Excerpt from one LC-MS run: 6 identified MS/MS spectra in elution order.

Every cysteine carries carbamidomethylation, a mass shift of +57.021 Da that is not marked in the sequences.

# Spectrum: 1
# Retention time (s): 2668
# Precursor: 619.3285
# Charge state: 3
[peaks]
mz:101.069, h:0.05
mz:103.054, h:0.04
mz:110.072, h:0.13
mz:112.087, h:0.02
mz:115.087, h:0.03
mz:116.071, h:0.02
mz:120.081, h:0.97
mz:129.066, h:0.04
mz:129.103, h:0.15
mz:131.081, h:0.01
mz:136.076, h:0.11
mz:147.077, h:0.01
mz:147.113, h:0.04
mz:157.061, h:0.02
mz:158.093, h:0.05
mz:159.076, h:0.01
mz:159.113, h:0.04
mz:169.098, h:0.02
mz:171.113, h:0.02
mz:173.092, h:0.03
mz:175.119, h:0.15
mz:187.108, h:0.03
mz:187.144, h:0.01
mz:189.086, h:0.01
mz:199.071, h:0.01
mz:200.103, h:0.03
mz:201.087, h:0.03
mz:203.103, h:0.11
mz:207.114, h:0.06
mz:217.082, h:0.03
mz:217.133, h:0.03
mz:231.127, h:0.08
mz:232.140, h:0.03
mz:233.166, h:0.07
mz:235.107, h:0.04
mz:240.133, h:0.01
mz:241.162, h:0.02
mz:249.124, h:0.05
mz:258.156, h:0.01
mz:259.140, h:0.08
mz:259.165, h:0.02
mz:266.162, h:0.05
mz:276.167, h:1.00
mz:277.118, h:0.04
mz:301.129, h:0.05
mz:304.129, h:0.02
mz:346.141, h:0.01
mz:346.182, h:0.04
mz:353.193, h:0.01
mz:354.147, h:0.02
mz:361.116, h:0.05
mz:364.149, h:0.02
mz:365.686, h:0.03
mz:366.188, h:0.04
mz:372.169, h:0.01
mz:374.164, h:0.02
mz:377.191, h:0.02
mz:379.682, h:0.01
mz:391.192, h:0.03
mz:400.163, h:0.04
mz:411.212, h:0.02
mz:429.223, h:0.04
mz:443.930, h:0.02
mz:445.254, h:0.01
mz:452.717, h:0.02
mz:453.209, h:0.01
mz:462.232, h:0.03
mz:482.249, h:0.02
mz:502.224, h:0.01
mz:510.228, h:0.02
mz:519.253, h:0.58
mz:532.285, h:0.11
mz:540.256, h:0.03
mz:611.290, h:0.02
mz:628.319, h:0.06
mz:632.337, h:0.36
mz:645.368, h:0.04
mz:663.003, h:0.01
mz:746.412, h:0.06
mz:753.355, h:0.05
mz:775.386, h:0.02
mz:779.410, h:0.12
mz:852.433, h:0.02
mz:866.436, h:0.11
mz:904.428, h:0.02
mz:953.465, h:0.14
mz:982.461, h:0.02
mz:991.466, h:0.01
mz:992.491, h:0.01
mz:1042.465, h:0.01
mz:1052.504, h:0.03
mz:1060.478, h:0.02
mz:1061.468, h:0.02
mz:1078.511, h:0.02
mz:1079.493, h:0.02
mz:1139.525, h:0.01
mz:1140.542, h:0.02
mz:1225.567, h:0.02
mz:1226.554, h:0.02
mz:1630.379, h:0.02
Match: LKDTHVGDPFTLSVGNR - very high
Peak annotations: immonium F = 120.081 | y1 = 175.119 | immonium H = 110.072 | b8 = 866.436 | y5 = 532.285 | y7 = 746.412 | y1-NH3 = 158.093 | y3 = 346.182 | y6 = 645.368 | immonium R-NH3 = 112.087 | b9^2 = 482.249 | int(DTHV) = 453.209 | y4 = 445.254
Likely co-fragmented peptide: KHYAQFESSFLGADTR/3 at m/z 619.64, with b2 = 266.162 | y2 = 276.167 | y3 = 391.192 | b3 = 429.223 | y4 = 462.232 | y5 = 519.253 | b5 = 628.319 | y6 = 632.337 | b6 = 775.386 | y7 = 779.410 | b7 = 904.428 | y9 = 953.465 | b8 = 991.466 | b10 = 1225.567

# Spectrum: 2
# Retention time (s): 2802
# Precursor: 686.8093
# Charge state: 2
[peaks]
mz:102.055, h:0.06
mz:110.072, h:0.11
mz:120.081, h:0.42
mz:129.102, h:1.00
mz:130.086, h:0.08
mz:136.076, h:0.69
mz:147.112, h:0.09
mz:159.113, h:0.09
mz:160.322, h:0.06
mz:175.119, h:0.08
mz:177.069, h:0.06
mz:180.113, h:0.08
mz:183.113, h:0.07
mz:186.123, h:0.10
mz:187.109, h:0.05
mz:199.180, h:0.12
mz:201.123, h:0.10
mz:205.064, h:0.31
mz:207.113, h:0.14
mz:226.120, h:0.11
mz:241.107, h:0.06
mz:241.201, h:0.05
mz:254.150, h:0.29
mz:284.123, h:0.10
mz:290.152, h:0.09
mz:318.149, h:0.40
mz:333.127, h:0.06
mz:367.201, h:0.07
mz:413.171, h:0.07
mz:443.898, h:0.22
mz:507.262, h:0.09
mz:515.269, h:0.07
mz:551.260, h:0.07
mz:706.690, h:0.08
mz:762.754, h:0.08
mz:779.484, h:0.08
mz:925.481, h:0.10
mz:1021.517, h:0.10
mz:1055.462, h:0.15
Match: M(ox)GIPGEEEFYGK - high
Peak annotations: y1-H2O = 129.102 | immonium Y = 136.076 | immonium F = 120.081 | b3 = 318.149 | b2 = 205.064 | b3-CH4SO = 254.150 | y9 = 1055.462 | int(PGE) = 284.123 | y2-H2O = 186.123 | y1 = 147.112 | a3 = 290.152 | y1-NH3 = 130.086 | y3 = 367.201 | immonium E = 102.055 | a2 = 177.069 | y2-NH3 = 187.109

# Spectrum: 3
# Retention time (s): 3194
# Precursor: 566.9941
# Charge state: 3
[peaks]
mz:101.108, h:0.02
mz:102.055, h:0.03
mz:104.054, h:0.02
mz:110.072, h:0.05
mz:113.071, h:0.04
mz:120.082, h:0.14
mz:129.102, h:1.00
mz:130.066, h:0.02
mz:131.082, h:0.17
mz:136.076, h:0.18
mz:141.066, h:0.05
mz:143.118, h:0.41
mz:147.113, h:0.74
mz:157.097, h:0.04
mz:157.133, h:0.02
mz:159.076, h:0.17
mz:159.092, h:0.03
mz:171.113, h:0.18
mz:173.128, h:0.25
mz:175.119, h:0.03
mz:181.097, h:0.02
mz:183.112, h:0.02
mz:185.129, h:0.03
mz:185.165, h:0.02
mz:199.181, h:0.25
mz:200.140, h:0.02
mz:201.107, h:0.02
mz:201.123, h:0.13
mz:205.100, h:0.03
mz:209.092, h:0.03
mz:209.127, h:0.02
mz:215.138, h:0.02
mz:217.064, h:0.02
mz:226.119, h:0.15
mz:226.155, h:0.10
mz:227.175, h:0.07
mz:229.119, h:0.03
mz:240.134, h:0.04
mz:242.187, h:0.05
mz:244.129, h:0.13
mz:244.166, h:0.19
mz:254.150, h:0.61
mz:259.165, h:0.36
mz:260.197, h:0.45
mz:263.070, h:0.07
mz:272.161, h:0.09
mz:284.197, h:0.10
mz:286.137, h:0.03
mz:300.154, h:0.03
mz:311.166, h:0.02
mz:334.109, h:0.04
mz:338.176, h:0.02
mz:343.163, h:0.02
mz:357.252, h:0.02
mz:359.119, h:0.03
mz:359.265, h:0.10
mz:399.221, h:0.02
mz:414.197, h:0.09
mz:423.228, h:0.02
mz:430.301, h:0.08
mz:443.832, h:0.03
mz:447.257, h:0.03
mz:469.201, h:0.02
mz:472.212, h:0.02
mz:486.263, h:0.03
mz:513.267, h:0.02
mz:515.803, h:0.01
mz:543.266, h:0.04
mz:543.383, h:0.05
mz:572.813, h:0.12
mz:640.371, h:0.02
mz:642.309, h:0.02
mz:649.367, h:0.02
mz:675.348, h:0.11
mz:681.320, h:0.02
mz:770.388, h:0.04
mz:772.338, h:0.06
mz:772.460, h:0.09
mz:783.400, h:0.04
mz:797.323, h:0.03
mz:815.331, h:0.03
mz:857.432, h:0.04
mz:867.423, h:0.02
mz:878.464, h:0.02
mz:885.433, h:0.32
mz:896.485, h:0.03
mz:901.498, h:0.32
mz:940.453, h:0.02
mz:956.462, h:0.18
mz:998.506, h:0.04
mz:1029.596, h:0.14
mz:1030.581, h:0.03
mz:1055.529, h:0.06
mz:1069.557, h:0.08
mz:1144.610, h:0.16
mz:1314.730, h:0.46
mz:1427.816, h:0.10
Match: ASIIGIDKENDLAVLK - very high
Peak annotations: y1-H2O = 129.102 | y1 = 147.113 | b3-H2O = 254.150 | y12 = 1314.730 | y2 = 260.197 | int(IG-CO) = 143.118 | y8 = 901.498 | int(SI-CO) = 173.128 | int(II-CO) = 199.181 | a3 = 244.166 | int(IG) = 171.113 | b2 = 159.076 | a2 = 131.082 | y10 = 1144.610 | y9 = 1029.596 | int(DK) = 244.129 | int(SI) = 201.123 | y10^2 = 572.813 | y3 = 359.265 | int(IIG) = 284.197 | y13 = 1427.816 | b3 = 272.161 | y7 = 772.460 | int(NDLA) = 414.197 | y4 = 430.301 | int(II) = 227.175 | y5 = 543.383 | y2-H2O = 242.187 | b2-H2O = 141.066 | int(DLA) = 300.154 | int(END) = 359.119 | int(ID) = 229.119 | int(LA) = 185.129 | immonium E = 102.055 | int(GID) = 286.137 | immonium K = 101.108 | int(IGID) = 399.221 | int(LA-CO) = 157.133 | int(NDL) = 343.163 | int(SI-H2O) = 183.112

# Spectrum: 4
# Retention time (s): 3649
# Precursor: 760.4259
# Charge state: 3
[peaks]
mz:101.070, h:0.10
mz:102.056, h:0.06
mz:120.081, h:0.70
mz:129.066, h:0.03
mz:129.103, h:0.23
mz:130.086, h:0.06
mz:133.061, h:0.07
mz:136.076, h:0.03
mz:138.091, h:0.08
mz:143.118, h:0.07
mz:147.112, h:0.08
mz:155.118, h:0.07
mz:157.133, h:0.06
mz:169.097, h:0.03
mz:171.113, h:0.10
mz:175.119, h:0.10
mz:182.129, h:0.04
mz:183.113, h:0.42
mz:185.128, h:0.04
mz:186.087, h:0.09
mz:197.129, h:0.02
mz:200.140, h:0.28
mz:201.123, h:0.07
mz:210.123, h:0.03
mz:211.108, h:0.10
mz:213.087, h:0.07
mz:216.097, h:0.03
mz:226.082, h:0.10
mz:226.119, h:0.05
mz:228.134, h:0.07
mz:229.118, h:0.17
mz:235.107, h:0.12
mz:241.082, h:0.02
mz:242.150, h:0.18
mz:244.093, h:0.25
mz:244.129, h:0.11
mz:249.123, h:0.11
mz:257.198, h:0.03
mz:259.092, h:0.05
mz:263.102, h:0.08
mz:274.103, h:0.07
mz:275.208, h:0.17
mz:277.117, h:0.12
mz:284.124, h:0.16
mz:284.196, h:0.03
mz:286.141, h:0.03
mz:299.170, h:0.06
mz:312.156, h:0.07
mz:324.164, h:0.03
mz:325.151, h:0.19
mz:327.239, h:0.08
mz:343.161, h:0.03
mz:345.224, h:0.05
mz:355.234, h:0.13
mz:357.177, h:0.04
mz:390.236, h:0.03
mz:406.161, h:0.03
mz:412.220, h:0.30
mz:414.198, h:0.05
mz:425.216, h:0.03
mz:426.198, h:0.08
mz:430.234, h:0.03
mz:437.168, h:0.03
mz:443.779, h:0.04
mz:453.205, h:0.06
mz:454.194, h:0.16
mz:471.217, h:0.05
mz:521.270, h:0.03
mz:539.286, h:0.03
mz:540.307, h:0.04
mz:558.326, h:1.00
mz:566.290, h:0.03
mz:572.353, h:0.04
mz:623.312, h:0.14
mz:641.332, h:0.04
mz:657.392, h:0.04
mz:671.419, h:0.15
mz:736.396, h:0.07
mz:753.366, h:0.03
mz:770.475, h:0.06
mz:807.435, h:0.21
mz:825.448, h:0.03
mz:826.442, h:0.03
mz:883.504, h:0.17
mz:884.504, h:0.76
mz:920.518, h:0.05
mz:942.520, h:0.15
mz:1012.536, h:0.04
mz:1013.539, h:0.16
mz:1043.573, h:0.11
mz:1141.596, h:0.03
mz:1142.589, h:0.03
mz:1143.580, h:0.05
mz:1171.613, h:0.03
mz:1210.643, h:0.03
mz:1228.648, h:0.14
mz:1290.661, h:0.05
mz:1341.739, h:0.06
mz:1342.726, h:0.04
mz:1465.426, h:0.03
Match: QVNEIGIAIIGQTGDLVPADKK - very high
Peak annotations: y5 = 558.326 | int(PADK) = 412.220 | a2 = 200.140 | y1-H2O = 129.103 | b8-H2O = 807.435 | b3-NH3 = 325.151 | int(GIA) = 242.150 | y2 = 275.208 | b4-NH3 = 454.194 | int(PAD) = 284.124 | y9 = 942.520 | y12 = 1228.648 | b6-H2O = 623.312 | int(IGIA) = 355.234 | y10 = 1043.573 | b2-NH3 = 211.108 | a1 = 101.070 | y1 = 147.112 | b2 = 228.134 | b7-H2O = 736.396 | int(TGD) = 274.103 | int(IGQ) = 299.170 | b4-H2O = 453.205 | y7 = 770.475 | y13 = 1341.739 | y1-NH3 = 130.086 | immonium E = 102.056 | int(NEIG) = 414.198 | b9-H2O = 920.518 | b4 = 471.217 | y5-H2O = 540.307 | int(NEI) = 357.177 | y6 = 657.392 | b6 = 641.332 | y3 = 390.236 | int(GDL) = 286.141 | int(IGI) = 284.196 | b5-H2O = 566.290 | b2-H2O = 210.123 | b8 = 825.448 | int(VNE) = 343.161 | b3-H2O = 324.164 | y12-H2O = 1210.643 | y11 = 1171.613 | y2-H2O = 257.198
Likely co-fragmented peptide: IDFEEPDVNIGIR/2 at m/z 758.89, with y1 = 175.119 | b2 = 229.118 | y3 = 345.224 | y5 = 572.353 | y6 = 671.419 | y8 = 883.504 | y9 = 1012.536

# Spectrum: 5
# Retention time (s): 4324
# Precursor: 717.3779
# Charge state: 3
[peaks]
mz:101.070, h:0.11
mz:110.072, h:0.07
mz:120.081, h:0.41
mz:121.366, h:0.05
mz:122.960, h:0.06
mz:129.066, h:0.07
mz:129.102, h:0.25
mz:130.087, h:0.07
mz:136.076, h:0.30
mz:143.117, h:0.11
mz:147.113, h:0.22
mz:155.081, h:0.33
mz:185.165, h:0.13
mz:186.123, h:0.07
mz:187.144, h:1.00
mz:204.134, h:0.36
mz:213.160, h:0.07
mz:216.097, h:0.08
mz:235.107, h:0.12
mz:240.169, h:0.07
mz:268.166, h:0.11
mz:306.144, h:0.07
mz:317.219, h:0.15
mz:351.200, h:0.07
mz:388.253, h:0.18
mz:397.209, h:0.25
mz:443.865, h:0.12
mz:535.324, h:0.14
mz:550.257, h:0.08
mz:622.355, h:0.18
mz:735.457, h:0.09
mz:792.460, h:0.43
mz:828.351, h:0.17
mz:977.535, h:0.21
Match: TIPGIEMSSGSLGQGISFALGK - high
Peak annotations: a2 = 187.144 | y8 = 792.460 | immonium F = 120.081 | y2 = 204.134 | int(PG) = 155.081 | y1-H2O = 129.102 | int(PGIE) = 397.209 | y1 = 147.113 | y10 = 977.535 | y6 = 622.355 | y4 = 388.253 | y3 = 317.219 | y5 = 535.324 | int(SF) = 235.107 | immonium Q = 101.070 | y5^2 = 268.166 | b4-H2O = 351.200 | y1-NH3 = 130.087 | int(SFA) = 306.144 | y2-H2O = 186.123

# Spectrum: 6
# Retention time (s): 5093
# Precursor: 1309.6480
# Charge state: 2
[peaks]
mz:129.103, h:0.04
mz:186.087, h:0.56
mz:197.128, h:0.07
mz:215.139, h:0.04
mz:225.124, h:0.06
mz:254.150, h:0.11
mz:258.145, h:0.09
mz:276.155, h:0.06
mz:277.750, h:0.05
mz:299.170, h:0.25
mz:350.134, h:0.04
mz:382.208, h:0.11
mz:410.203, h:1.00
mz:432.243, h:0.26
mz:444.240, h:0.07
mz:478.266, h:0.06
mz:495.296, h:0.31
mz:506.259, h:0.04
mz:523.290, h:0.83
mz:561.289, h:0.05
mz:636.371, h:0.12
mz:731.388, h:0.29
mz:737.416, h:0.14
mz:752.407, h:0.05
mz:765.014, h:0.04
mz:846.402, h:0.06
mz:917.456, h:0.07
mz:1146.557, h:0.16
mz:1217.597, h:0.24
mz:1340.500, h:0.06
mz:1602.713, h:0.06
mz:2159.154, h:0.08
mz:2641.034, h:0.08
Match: (pyro)-QIGQILTSEGYEVAGTAADGLEGVEK - high
Peak annotations: b4 = 410.203 | b5 = 523.290 | int(GQ) = 186.087 | y7 = 731.388 | y4 = 432.243 | int(IGQ) = 299.170 | y13 = 1217.597 | y12 = 1146.557 | b7 = 737.416 | b6 = 636.371 | a3 = 254.150 | a4 = 382.208 | y2-H2O = 258.145 | y9 = 917.456 | a2 = 197.128 | y2 = 276.155 | b2 = 225.124 | y5 = 561.289 | int(LT) = 215.139 | b5-NH3 = 506.259 | y1-H2O = 129.103 | int(EGY) = 350.134

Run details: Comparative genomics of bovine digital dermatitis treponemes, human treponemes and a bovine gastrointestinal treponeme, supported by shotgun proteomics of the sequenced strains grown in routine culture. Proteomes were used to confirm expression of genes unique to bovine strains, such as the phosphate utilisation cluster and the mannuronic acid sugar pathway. Conditions of this sample: material: cell pellet. Enzymatic digestion was performed using trypsin. Recorded on Q Exactive.